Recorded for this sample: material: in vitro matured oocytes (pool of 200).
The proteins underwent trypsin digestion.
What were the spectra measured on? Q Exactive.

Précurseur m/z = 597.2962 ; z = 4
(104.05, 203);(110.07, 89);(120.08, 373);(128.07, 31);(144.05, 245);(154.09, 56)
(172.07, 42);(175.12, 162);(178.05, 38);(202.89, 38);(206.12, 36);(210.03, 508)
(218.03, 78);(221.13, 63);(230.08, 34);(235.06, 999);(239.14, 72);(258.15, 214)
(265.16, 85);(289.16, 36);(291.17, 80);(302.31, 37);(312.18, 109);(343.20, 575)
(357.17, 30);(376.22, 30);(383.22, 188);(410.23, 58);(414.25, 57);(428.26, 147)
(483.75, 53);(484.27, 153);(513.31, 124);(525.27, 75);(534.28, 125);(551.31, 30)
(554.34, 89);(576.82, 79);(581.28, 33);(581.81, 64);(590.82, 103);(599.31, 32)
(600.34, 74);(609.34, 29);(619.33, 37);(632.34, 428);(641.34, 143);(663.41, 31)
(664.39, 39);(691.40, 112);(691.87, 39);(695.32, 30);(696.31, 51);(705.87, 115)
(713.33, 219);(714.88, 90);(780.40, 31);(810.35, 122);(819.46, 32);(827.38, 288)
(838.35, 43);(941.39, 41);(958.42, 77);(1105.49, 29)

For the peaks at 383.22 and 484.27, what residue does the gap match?
They sit 101.05 apart, and that matches threonine (T) (residue mass 101.05).

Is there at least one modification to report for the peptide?
Yes, the peptide is modified: oxidation on M8.

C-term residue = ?
R = arginine.

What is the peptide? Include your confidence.
  RVLGQHQM[Oxidation]TITFMNDNTAHR (very strong, 99%)

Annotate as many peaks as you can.
- immonium M, 104.05
- immonium H, 110.07
- immonium F, 120.08
- y1, 175.12
- ND internal, 230.08
- y2, 312.18
- y6^2+, 357.17
- y3, 383.22
- b7^2+, 410.23
- b8^2+, 483.75
- y4, 484.27
- b9-H2O^2+, 525.27
- b9^2+, 534.28
- b5, 554.34
- y5-NH3, 581.28
- b10-H2O^2+, 581.81
- b10^2+, 590.82
- b11-H2O^2+, 632.34
- b11^2+, 641.34
- a6, 663.41
- b6, 691.40
- y6-H2O, 695.32
- y6-NH3, 696.31
- b12-H2O^2+, 705.87
- y6, 713.33
- b12^2+, 714.88
- b13^2+, 780.40
- y7-NH3, 810.35
- b7, 819.46
- y7, 827.38
- y8-NH3, 941.39
- y8, 958.42
- y9, 1105.49